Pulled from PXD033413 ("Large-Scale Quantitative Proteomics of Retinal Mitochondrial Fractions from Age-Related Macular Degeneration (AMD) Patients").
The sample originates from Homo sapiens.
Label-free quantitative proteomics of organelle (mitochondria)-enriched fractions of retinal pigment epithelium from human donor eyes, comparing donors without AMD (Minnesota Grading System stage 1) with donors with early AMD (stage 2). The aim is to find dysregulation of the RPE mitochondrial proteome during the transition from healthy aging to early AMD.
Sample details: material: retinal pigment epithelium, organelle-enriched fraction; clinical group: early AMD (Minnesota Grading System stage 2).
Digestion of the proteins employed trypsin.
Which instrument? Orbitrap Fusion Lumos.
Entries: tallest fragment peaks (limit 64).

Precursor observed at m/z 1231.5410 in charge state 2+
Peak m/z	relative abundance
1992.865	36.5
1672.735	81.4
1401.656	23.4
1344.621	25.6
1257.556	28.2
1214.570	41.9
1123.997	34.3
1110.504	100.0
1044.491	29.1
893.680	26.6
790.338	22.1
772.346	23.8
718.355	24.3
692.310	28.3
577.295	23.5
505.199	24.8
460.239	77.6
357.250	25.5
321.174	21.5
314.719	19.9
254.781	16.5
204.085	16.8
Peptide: QSPGTSMTPSSGSFPSAYDQQSSK
Confidence in the match: 90%
Next best: none close
Precursor error: -1.2 ppm
Cleavages seen: 8 of 23
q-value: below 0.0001
Organism: Homo sapiens
Order not shown by the fragments: Q1-S2, P3-T8, P9-G12, P15-Y18, S22-K24
Fragment matches:
321.17: y3
577.30: y5
692.31: y6
1110.50: y10
1257.56: y11
1344.62: y12
1672.74: y16
1124.00: y22++
790.34: b8